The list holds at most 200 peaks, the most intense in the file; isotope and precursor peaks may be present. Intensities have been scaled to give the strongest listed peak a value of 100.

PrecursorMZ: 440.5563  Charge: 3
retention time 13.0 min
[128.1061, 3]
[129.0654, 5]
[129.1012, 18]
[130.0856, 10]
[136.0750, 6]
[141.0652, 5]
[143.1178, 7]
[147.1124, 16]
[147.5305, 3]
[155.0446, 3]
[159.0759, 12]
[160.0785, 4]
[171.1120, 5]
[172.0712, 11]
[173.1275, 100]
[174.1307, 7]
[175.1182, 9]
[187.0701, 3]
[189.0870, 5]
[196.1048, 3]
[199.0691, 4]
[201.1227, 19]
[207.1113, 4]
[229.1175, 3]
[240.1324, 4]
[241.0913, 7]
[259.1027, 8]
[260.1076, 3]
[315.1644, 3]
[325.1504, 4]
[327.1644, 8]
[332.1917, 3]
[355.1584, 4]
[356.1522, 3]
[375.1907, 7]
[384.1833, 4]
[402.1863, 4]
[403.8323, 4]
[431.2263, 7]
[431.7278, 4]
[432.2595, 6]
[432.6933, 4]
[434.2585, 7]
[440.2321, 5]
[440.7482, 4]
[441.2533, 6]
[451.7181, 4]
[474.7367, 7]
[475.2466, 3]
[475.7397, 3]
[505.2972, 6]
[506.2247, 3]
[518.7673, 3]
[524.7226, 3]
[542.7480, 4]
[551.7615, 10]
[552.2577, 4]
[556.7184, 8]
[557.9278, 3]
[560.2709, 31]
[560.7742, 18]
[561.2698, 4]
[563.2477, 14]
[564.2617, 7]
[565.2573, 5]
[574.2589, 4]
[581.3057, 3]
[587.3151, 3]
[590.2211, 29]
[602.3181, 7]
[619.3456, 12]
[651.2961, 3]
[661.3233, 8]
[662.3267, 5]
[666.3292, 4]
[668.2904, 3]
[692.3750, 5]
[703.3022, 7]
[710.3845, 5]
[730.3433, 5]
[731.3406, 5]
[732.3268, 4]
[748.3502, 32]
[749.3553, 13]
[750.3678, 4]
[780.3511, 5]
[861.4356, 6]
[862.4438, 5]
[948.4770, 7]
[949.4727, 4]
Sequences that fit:
1) SLGNSLSNDREK (99%)
Error: -0.5 ppm
From protein: Large subunit GTPase 1 homolog (C53H9.2, O01826)
Location: 17-28
Species: Caenorhabditis elegans
Order not shown by the fragments: S1-L2, G3-N4, N8-D9, R10-E11
Interpreted peaks: 129.1012 y1-H2O; 130.0856 y1-NH3; 143.1178 internal LG-CO; 147.1124 y1; 171.1120 internal LG; 172.0712 internal GN; 173.1275 a2; 174.1307 a2 isotope; 201.1227 b2; 240.1324 b3-H2O; 241.0913 internal GNS-H2O; 259.1027 internal GNS; 260.1076 internal GNS isotope; 315.1644 internal NSL; 355.1584 b4-NH3; 431.2263 y7++; 431.7278 y7++ isotope; 432.2595 y3; 474.7367 y8++; 551.7615 y10-NH3++; 560.2709 y10++; 560.7742 y10++ isotope; 661.3233 y5; 662.3267 y5 isotope; 730.3433 y6-H2O; 731.3406 y6-NH3; 748.3502 y6; 749.3553 y6 isotope; 861.4356 y7; 862.4438 y7 isotope; 948.4770 y8; 949.4727 y8 isotope

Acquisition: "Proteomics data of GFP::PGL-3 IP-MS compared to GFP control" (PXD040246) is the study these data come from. The sample was sourced from Caenorhabditis elegans. Conditions of this sample: material: embryos; treatment: heat stress (26 °C); extract: GFP-Trap immunoprecipitation. Peptides were produced with trypsin as the protease. The instrument was Orbitrap Exploris 480, and the fragmentation method was HCD.